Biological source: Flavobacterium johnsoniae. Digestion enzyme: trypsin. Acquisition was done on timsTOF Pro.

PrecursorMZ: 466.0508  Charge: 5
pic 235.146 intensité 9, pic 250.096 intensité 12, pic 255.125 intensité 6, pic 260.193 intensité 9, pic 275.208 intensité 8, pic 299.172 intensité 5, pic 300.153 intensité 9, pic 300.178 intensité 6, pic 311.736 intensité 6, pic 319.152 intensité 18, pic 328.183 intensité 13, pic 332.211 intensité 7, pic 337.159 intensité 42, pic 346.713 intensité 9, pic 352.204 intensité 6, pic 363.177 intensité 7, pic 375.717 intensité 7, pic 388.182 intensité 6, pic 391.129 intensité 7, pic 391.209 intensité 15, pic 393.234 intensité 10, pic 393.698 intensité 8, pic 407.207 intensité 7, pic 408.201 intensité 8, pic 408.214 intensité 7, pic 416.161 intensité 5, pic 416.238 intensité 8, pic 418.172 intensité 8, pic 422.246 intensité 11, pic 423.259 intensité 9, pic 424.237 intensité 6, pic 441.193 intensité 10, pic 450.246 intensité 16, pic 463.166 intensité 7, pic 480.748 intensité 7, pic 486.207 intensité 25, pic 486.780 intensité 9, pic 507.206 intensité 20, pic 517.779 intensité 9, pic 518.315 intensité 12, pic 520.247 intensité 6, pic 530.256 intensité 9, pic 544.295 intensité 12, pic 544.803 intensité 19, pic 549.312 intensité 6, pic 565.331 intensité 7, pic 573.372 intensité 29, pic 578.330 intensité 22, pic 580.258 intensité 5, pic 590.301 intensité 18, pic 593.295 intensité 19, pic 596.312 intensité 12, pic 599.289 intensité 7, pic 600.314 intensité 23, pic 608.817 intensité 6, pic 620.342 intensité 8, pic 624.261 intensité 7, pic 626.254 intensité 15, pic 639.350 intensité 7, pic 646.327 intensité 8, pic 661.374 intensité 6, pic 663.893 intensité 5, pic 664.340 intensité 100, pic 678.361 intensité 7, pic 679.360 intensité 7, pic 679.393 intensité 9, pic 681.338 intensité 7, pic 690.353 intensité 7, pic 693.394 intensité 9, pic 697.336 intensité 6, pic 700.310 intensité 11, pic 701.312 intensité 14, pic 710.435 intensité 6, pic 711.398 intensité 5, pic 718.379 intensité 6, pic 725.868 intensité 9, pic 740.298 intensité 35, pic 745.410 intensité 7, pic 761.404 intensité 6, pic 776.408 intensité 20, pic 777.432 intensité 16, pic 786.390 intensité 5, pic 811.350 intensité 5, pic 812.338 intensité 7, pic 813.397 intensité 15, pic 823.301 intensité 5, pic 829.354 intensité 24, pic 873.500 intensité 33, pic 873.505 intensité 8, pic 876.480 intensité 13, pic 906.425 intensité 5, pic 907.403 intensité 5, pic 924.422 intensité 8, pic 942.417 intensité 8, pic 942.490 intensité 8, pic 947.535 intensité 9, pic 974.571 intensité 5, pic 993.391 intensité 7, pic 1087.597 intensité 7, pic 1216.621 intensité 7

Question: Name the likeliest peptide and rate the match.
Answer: AQHLVDIVAYEDVYHNAIKK, probability 99%

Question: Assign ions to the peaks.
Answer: 275.21 -> y_2 | 299.17 -> NAI internal | 319.15 -> b_3-H2O | 337.16 -> b_3 | 450.25 -> b_4 | 486.21 -> YHNA internal | 486.78 -> y_8(2+) | 507.21 -> YEDV internal | 544.30 -> y_9(2+) | 549.31 -> b_5 | 573.37 -> y_5 | 600.31 -> y_10-NH3(2+) | 608.82 -> y_10(2+) | 646.33 -> b_6-H2O | 664.34 -> b_6 | 681.34 -> y_11-H2O(2+) | 690.35 -> y_11(2+) | 693.39 -> y_6-NH3 | 710.44 -> y_6 | 725.87 -> y_12(2+) | 777.43 -> b_7 | 873.50 -> y_7 | 876.48 -> b_8 | 947.54 -> b_9 | 1087.60 -> y_9 | 1216.62 -> y_10

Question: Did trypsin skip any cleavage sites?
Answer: It contains 1, located after K19.

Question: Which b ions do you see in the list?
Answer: b3, b4, b5, b6, b7, b8 and b9.